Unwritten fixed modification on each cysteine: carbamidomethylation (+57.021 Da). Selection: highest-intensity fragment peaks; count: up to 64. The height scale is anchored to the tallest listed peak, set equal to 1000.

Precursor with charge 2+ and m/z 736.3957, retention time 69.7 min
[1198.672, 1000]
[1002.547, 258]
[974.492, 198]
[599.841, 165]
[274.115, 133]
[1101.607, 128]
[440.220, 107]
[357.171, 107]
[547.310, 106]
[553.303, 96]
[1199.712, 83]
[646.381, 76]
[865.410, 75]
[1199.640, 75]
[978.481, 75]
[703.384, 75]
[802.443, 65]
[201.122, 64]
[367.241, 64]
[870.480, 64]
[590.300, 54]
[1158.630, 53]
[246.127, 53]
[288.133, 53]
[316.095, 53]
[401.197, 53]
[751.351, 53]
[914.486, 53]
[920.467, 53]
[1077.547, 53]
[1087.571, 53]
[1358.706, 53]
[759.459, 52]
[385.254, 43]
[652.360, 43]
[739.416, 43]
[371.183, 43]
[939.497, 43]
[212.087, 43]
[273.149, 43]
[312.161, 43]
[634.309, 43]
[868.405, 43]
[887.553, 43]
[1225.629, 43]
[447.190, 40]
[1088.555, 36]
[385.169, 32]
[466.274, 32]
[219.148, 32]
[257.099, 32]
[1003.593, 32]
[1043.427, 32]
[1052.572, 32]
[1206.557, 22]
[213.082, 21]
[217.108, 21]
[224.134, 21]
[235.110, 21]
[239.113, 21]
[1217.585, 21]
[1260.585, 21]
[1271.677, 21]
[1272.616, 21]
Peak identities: 547.310 is y5+, 646.381 is y6+, 759.459 is y7+, 1002.547 is y9+, 1101.607 is y10+, 1198.672 is y11+, 599.841 is y11++, 1358.706 is y12+, 246.127 is a2+, 553.303 is int. PVDQL
Sequences that fit: {"ICPVDQLVSEAIK": 0.99}
Mods: only the fixed ones
Theoretical neutral mass: 1470.7752 Da
Matched intensity: 42%
Bond coverage: 7 of 12
Observed mass: 1470.777 Da
Order not shown by the fragments: D5-Q6, S9-K13

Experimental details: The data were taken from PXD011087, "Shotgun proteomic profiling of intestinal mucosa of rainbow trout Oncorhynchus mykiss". The material is from Oncorhynchus mykiss. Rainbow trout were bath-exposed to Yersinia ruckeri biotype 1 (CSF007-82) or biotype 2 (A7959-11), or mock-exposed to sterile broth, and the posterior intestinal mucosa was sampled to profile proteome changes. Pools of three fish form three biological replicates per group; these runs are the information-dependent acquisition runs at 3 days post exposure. Sample conditions: material: posterior intestinal mucosa; treatment: Yersinia ruckeri biotype 1 (CSF007-82) bath exposure; time: 3 days post exposure; extract: FASP tryptic digest. Digest: trypsin. These spectra were measured on TripleTOF 5600.